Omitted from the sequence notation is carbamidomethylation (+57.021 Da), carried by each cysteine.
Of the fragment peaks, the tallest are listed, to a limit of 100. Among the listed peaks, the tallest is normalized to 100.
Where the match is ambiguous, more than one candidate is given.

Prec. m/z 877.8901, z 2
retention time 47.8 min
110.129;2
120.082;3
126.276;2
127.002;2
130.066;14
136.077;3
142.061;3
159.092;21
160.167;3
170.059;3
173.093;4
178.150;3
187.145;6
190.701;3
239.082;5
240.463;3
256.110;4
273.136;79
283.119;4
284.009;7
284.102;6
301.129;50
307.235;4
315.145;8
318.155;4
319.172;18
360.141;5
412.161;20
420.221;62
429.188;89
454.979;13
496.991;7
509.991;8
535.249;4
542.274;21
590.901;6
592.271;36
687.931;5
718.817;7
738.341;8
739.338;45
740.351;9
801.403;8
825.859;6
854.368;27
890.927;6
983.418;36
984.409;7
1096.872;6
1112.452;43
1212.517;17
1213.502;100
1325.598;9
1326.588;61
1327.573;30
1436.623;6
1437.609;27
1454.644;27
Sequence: NWQLTEEDFGN[Deamidated]TSGR
Confidence: firm, 99%
Mods: deamidation on N11; Chemical formula: C74H107N21O29; Mass error: +6.4 ppm; Intensity explained: 78%; Backbone bonds with an ion: 11 of 14; Organism: Homo sapiens; Neutral mass: 1753.766 Da
Peaks accounted for: y11 at 1213.502 | b3 at 429.188 | a2 at 273.136 | y4 at 420.221 | y12 at 1326.588 | b2 at 301.129 | y7 at 739.338 | y10 at 1112.452 | y9 at 983.418 | y6 at 592.271 | y13-NH3 at 1437.609 | y8 at 854.368 | y13 at 1454.644 | imm. W at 159.092 | b4 at 542.274 | b3-NH3 at 412.161 | y3 at 319.172 | int(WQ) at 315.145 | y13-H2O^2+ at 718.817 | b2-NH3 at 284.102 | int(TEE) at 360.141 | y5 at 535.249 | b2-H2O at 283.119 | imm. F at 120.082

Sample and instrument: The sample was obtained from Homo sapiens. Peptides were produced with trypsin as the protease. Frag. method: HCD.